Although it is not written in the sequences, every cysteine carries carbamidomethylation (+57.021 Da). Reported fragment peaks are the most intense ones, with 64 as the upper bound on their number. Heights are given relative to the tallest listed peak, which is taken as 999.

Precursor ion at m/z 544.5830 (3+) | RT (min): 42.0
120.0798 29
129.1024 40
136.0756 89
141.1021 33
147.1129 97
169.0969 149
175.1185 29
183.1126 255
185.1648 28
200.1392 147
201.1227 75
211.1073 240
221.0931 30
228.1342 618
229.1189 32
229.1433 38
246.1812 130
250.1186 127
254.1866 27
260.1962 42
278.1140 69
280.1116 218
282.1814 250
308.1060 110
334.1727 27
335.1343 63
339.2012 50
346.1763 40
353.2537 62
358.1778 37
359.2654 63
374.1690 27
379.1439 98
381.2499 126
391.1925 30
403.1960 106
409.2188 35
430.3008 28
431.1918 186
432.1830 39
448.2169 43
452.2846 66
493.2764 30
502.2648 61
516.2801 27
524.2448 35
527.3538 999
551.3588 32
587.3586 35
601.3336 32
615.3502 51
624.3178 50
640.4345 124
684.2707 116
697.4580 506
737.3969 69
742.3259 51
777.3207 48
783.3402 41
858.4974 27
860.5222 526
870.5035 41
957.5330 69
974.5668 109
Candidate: VDHFWGLDDDGDLK
Probability correct: 90%
Chemical formula: C73H102N18O25
Monoisotopic mass: 1630.7264 Da
Precursor error: +0.5 ppm
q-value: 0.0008
Protein's organism: Bos taurus
Order not shown by the fragments: V1-F4, W5-G6, D8-D12
Explained peaks:
m/z 120.08: F immonium
m/z 129.10: y1-H2O
m/z 147.11: y1
m/z 250.12: b4^2
m/z 260.20: y2
m/z 742.33: b6
m/z 777.32: y7
Probably co-isolated: LNYGIPAIVK [z=2] - b2 228.13, y2 246.18, y3 359.27, y4 430.30, b4 448.22, y5 527.35, y6 640.43, y7 697.46, y8 860.52, y9 974.57

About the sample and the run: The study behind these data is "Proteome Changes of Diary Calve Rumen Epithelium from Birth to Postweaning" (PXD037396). organism=Bos taurus. Sample conditions: strain: Holstein; material: rumen epithelium. Protein cleavage by trypsin. How were the spectra acquired? On Q Exactive HF, using HCD.